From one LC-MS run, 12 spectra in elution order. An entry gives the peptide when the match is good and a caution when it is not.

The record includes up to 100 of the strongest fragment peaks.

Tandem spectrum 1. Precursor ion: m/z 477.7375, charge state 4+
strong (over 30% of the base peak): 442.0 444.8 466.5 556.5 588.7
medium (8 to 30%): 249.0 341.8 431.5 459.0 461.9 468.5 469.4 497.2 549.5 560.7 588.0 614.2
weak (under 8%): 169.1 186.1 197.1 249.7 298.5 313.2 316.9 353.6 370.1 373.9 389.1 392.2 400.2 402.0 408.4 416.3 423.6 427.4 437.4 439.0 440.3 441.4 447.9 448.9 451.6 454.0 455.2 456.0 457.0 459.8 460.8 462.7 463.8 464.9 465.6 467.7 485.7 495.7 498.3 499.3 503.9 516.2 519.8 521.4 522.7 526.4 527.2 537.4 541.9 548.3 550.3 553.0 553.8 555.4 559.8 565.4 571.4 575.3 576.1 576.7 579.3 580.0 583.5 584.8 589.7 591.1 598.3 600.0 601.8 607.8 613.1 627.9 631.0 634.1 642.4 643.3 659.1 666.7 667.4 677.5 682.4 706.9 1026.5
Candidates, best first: unknown

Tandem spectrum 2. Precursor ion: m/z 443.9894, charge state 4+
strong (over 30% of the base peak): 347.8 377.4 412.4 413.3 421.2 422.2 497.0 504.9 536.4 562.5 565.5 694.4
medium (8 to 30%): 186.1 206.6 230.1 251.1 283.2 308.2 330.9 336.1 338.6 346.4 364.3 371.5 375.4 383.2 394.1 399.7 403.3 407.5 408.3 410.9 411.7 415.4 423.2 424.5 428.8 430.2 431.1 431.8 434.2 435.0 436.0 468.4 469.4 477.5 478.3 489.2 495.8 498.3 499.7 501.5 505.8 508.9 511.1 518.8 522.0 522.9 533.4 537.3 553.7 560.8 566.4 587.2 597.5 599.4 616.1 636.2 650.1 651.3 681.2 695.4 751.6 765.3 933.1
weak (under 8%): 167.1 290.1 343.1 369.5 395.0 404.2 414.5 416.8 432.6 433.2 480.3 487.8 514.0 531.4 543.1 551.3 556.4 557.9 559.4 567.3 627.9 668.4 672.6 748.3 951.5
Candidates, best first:
1. H[Carbamidomethyl]LLDNDEGKPGKPPAK [0.40]
2. [Carbamidomethyl]-HLLDNDEGKPGKPPAK [0.20]
Peak identities for the first candidate: 167.1 [a1]; 290.1 [b2-H2O]; 308.2 [b2]; 347.8 [y7^2+]; 383.2 [b6^2+]; 412.4 [y4]; 421.2 [b3]; 504.9 [y10^2+]; 531.4 [b9-H2O^2+]; 536.4 [b4]; 537.3 [b4 M+1]; 562.5 [y11^2+]; 597.5 [y6]; 672.6 [b12-H2O^2+]; 694.4 [y7]; 695.4 [y7 M+1]; 748.3 [b6-NH3]; 765.3 [b6]; 951.5 [b8]

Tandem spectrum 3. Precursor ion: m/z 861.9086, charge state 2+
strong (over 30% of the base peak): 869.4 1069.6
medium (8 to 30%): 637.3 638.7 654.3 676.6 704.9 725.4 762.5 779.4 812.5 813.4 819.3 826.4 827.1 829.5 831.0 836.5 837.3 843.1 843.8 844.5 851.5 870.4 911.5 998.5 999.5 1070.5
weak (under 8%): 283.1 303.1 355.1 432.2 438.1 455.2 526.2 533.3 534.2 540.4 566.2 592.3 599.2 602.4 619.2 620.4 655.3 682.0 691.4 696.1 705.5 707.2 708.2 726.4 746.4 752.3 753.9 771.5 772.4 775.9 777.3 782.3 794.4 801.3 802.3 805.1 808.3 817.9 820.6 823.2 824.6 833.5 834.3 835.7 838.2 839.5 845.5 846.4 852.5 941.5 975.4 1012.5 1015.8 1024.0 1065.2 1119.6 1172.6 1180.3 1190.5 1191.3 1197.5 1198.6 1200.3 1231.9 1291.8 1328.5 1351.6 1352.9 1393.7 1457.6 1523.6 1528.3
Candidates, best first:
1. AQDGPGQAEPPAATE[Carbamidomethyl]AR [0.60]
Peak identities: 355.1 [b4-NH3]; 432.2 [y3]; 526.2 [b6]; 533.3 [y4]; 637.3 [b7-NH3]; 654.3 [b7]; 676.6 [y13^2+]; 704.9 [y14^2+]; 725.4 [b8]; 762.5 [y15^2+]; 772.4 [y7]; 826.4 [y16^2+ or a9]; 836.5 [b9-H2O]; 837.3 [b9-NH3]; 838.2 [b9-NH3 M+1]; 851.5 [y8-H2O]; 869.4 [y8]; 870.4 [y8 M+1]; 998.5 [y9]; 999.5 [y9 M+1]; 1069.6 [y10]; 1070.5 [y10 M+1]; 1119.6 [b12]; 1172.6 [b13-H2O]; 1190.5 [b13]; 1197.5 [y11]; 1291.8 [b14]; 1351.6 [y13]; 1523.6 [y15]

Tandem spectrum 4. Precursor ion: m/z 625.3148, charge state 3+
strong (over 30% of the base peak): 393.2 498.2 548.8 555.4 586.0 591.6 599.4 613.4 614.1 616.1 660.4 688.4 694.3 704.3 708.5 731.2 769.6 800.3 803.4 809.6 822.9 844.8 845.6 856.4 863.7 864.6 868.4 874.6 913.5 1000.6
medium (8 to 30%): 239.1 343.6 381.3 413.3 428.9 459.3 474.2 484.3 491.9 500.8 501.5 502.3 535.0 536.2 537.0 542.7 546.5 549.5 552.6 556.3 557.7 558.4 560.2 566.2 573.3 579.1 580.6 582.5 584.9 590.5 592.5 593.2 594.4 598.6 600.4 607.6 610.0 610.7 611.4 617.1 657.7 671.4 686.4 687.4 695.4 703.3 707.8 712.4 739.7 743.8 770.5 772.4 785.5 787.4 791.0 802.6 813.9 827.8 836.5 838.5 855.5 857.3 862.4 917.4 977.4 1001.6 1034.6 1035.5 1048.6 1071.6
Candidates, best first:
1. [Carbamidomethyl]-KASSEGSVASGSGLDSLHK [0.70]
2. K[Carbamidomethyl]ASSEGSVASGSGLDSLHK [0.20]
Species: Canis lupus
Peak identities for the first candidate: 413.3 [b4-H2O]; 428.9 [b9-H2O^2+ or y8^2+]; 484.3 [y4]; 500.8 [y10^2+ or b11-H2O^2+]; 560.2 [b5]; 586.0 [y12^2+]; 599.4 [y5]; 686.4 [b7-H2O]; 704.3 [b7]; 712.4 [y6]; 739.7 [b16^2+]; 769.6 [y7]; 770.5 [y7 M+1]; 785.5 [b8-H2O]; 803.4 [b8]; 809.6 [y17^2+]; 844.8 [y18^2+]; 856.4 [y8]; 857.3 [y8 M+1]; 864.6 [b18^2+]; 874.6 [b9]; 913.5 [y9]; 1000.6 [y10]; 1001.6 [y10 M+1]; 1071.6 [y11]

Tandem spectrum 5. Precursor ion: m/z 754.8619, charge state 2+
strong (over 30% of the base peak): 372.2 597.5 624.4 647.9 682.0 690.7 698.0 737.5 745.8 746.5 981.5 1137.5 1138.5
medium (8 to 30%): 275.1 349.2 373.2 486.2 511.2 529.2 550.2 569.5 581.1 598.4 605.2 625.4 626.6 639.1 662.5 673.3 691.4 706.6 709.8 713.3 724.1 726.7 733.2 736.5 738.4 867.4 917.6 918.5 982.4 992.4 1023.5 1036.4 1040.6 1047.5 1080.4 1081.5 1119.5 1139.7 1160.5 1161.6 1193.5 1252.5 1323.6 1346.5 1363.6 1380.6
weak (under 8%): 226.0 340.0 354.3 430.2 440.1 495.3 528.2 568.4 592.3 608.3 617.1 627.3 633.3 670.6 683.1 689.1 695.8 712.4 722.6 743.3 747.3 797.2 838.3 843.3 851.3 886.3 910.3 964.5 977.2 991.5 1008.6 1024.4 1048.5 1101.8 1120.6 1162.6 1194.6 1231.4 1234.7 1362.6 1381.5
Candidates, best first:
1. KGAN[Deamidated]GYGFNLHSDK [0.99]
Mods: deamidation on N4
Elemental formula: C66H97N19O22
Error: +2.4 ppm
Peak identities: 349.2 [y3]; 354.3 [b4-H2O]; 372.2 [b4]; 373.2 [b4 M+1]; 486.2 [y4]; 569.5 [y10^2+]; 592.3 [b6]; 624.4 [b12^2+]; 662.5 [y12^2+]; 682.0 [b13^2+ or y13-H2O^2+]; 690.7 [y13^2+]; 713.3 [y6]; 745.8 [p-H2O^2+]; 843.3 [y7-NH3]; 910.3 [b9]; 1023.5 [b10]; 1024.4 [b10 M+1]; 1080.4 [y9]; 1081.5 [y9 M+1]; 1119.5 [y10-H2O]; 1120.6 [y10-H2O M+1]; 1137.5 [y10]; 1138.5 [y10 M+1]; 1160.5 [b11]; 1234.7 [y11-H2O]; 1252.5 [y11]; 1323.6 [y12]; 1363.6 [y13-NH3]; 1380.6 [y13]; 1381.5 [y13 M+1]

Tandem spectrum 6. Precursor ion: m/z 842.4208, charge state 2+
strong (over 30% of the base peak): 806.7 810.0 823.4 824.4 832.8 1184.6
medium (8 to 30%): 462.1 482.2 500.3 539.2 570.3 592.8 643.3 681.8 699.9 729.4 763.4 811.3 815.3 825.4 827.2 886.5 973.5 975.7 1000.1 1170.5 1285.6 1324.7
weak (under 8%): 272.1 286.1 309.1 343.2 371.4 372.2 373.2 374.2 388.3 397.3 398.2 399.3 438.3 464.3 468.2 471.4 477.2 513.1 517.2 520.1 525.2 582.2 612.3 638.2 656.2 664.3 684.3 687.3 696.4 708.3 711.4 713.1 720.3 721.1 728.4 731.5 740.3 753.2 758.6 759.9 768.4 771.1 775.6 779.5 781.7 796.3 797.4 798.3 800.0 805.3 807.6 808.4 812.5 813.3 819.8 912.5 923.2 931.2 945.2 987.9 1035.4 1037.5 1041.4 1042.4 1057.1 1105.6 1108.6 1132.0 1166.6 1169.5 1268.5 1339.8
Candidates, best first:
1. [Carbamidomethyl]-LDITPNSGATGNNAGPK [0.35]
Peak identities: 286.1 [b2]; 372.2 [y4]; 399.3 [b3]; 482.2 [b4-H2O]; 500.3 [b4]; 592.8 [y13^2+]; 643.3 [y14^2+]; 699.9 [y15^2+]; 711.4 [b6]; 740.3 [y8-H2O]; 886.5 [y10]; 973.5 [y11]; 1166.6 [y13-H2O]; 1184.6 [y13]; 1285.6 [y14]

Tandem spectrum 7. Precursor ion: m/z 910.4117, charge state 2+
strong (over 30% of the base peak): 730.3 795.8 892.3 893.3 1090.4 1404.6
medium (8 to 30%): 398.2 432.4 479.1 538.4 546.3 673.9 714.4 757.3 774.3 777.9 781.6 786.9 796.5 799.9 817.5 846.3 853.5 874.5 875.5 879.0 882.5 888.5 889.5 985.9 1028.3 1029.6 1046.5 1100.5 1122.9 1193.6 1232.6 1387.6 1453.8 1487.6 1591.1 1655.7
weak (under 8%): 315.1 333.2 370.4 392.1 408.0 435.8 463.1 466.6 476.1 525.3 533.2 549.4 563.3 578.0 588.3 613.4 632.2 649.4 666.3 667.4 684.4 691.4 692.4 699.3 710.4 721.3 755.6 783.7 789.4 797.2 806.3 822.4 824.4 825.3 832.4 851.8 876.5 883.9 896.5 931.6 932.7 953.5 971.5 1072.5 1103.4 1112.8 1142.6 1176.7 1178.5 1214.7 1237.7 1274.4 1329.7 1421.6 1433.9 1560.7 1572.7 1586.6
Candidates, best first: not identified

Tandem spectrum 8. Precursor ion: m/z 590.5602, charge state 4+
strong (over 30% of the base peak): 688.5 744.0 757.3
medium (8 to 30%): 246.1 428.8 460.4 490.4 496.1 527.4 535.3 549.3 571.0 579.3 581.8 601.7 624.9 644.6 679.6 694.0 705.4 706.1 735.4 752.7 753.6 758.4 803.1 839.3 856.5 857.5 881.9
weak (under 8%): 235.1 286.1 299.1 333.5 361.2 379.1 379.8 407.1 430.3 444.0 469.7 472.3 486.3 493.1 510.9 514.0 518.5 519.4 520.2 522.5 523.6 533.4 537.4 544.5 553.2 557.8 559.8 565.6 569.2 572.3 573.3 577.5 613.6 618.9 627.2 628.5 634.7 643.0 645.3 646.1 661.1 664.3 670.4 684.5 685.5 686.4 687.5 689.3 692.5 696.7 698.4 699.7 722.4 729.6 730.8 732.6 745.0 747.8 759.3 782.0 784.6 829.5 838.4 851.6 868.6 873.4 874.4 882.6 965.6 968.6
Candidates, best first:
1. [Carbamidomethyl]-LDRDSLVQSSPHVALSHVDAR [0.60]
2. LD[Carbamidomethyl]RDSLVQSSPHVALSHVDAR [0.10]
3. LDRD[Carbamidomethyl]SLVQSSPHVALSHVDAR [0.05]
Peak identities for the first candidate: 246.1 [y2]; 286.1 [b2]; 361.2 [y3]; 428.8 [b7^2+]; 460.4 [y4]; 535.3 [y15^3+]; 571.0 [b10-H2O^2+]; 579.3 [y5-H2O]; 601.7 [y11^2+ or y17^3+]; 679.6 [y13-H2O^2+]; 684.5 [y6]; 688.5 [y13^2+]; 752.7 [y14^2+]; 757.3 [b6]; 758.4 [b6 M+1]; 856.5 [b7]; 857.5 [b7 M+1]; 868.6 [y8]; 881.9 [b16^2+]

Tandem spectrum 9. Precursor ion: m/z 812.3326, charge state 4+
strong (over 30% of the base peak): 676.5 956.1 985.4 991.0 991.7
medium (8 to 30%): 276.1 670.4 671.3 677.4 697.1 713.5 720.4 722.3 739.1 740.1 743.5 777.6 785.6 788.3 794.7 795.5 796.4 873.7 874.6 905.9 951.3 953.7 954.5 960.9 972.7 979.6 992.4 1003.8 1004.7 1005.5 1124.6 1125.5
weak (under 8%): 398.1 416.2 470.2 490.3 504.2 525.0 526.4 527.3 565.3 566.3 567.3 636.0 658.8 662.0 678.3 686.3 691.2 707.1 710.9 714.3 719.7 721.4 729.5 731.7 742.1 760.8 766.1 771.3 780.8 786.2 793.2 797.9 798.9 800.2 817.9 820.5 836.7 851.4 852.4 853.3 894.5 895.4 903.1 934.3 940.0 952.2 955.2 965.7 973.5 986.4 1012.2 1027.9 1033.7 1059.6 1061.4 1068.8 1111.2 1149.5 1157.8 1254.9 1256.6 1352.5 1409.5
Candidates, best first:
1. FQGPTC[Carbamidomethyl]EMC[Carbamidomethyl]Q[Deamidated]TC[Carbamidomethyl]LGVC[Carbamidomethyl]AEHKEC[Carbamidomethyl]VQC[Carbamidomethyl]R [0.90]
Mods: carbamidomethylation on C6, carbamidomethylation on C9, deamidation on Q10, carbamidomethylation on C12, carbamidomethylation on C16, carbamidomethylation on C22 and carbamidomethylation on C25
Elemental formula: C128H204N40O45S7
Error: +2.0 ppm
Species: Canis lupus
Peak identities: 276.1 [b2]; 691.2 [b6]; 722.3 [y5]; 739.1 [y11^2+]; 788.3 [y12^2+]; 820.5 [b7]; 851.4 [y6]; 873.7 [y14^2+]; 951.3 [b8]; 952.2 [b8 M+1]; 953.7 [y15^2+]; 979.6 [y7]; 985.4 [y24-H2O^3+]; 991.0 [y24^3+]; 992.4 [b17-H2O^2+]; 1003.8 [y16^2+]

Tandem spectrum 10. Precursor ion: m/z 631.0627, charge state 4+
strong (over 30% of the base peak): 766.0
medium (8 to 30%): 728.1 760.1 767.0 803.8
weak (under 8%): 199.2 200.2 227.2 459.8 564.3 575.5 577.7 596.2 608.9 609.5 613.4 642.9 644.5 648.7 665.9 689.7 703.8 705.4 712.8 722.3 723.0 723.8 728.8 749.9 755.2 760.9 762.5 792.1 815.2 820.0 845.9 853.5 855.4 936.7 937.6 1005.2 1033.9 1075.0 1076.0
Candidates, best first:
1. IINN[Deamidated]GHSFNVEFDDSQDKTVLK [0.50]
2. IINNGHSFN[Deamidated]VEFDDSQDKTVLK [0.30]
3. IIN[Deamidated]NGHSFNVEFDDSQDKTVLK [0.10]
Species: Canis lupus
Peak identities for the first candidate: 199.2 [a2]; 227.2 [b2]; 459.8 [y8^2+]; 689.7 [y18^3+]; 712.8 [y12^2+]; 728.1 [y19^3+]; 760.1 [y20-NH3^3+ or y20-H2O^3+]; 766.0 [y20^3+]; 803.8 [y21^3+]; 845.9 [b15^2+]; 936.7 [y16^2+]

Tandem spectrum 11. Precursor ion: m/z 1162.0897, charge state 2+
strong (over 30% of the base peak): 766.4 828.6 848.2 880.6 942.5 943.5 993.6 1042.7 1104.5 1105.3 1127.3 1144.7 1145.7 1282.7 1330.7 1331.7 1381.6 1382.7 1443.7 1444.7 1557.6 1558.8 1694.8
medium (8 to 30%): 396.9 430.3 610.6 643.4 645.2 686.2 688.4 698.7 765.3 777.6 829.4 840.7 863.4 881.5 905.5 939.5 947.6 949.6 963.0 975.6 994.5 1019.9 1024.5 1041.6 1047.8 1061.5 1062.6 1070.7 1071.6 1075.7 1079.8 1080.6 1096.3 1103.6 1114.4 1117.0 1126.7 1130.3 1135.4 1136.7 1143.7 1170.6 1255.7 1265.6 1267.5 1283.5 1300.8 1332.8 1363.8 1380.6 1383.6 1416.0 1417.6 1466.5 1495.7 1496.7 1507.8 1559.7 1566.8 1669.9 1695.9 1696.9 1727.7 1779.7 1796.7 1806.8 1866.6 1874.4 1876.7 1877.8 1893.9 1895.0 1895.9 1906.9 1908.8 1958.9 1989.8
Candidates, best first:
1. N[Deamidated]GLLTEHNIC[Carbamidomethyl]EVNGQNVIGLK [0.95]
Mods: deamidation on N1 and carbamidomethylation on C10
Elemental formula: C98H163N29O34S
Error: +0.5 ppm
Peak identities: 430.3 [y4]; 643.4 [y6]; 766.4 [b7]; 828.6 [y8]; 829.4 [y8 M+1]; 848.2 [y15^2+]; 863.4 [b8-NH3]; 880.6 [b8]; 881.5 [b8 M+1]; 942.5 [y9]; 943.5 [y9 M+1]; 947.6 [b17^2+]; 963.0 [y17^2+]; 993.6 [b9]; 994.5 [b9 M+1]; 1041.6 [y10]; 1104.5 [y20^2+]; 1135.4 [b10-H2O]; 1170.6 [y11]; 1265.6 [b11-NH3]; 1282.7 [b11]; 1283.5 [b11 M+1]; 1330.7 [y12]; 1331.7 [y12 M+1]; 1381.6 [b12]; 1382.7 [b12 M+1]; 1443.7 [y13]; 1495.7 [b13]; 1557.6 [y14]; 1558.8 [y14 M+1]; 1694.8 [y15]; 1695.9 [y15 M+1]; 1893.9 [b17]; 1895.0 [b17 M+1]; 1989.8 [b18-NH3]

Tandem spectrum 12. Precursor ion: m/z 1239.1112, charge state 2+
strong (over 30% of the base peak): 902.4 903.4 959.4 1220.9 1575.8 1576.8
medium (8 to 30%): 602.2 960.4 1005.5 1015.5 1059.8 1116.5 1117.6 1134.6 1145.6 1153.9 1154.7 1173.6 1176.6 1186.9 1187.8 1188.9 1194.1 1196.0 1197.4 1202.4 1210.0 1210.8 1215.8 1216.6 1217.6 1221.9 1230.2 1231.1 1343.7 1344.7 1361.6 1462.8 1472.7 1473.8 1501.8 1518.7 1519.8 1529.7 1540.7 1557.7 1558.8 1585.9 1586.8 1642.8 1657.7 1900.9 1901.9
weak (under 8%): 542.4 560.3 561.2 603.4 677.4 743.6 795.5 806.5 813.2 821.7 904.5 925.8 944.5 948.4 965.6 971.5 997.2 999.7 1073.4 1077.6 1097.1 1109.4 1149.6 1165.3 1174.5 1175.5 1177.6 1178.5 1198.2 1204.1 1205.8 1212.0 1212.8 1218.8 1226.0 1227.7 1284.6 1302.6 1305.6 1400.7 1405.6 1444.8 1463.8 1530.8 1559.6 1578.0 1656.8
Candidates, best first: not identified

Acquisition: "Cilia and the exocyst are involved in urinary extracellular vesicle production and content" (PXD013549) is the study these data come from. organism=Canis lupus familiaris. Experimental condition: strain: MDCK; material: extracellular vesicles from conditioned medium; medium: MEM with 5% exosome-depleted FBS; extract: ultracentrifugation pellet, tryptic digest. Cleavage enzyme: trypsin. The instrument used was LTQ Orbitrap Elite. The fragment scans are low resolution (about ±0.5 m/z).